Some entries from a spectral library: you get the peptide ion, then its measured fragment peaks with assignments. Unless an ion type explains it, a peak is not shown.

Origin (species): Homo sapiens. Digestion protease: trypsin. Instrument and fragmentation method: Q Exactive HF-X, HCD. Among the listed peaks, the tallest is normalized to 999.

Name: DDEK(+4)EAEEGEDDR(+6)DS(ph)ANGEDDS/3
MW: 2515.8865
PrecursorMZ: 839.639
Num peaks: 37
203.067 902 a2
221.078 628 y2
231.062 999 b2
302.100 201 internal-GED
318.094 442 y3-H2O
336.104 189 y3
342.094 152 b3-H2O
360.105 262 b3
417.125 294 internal-GEDD
492.223 114 b4
504.152 166 y5-H2O
603.258 226 b5-H2O
621.265 305 b5
636.205 130 y6
692.303 288 b6
764.819 173 b13++
803.334 124 b7-H2O
821.346 340 b7
822.337 331 b14++
856.847 222 b15-H3PO4++
892.362 705 b16-H3PO4++
932.366 133 b8-H2O
949.383 380 b17-H3PO4++
977.894 294 b18-H3PO4++
998.368 147 b17++
1007.410 139 b9
1026.887 113 b18++
1042.417 270 b19-H3PO4++
1082.901 133 b19-NH3++
1091.417 245 b19++
1099.930 285 b20-H3PO4++
1136.463 110 b10
1140.402 115 b20-NH3++
1148.920 187 b20++
1157.437 148 b21-H3PO4++
1206.432 121 b21++
1251.485 172 b11
P(correct): 99%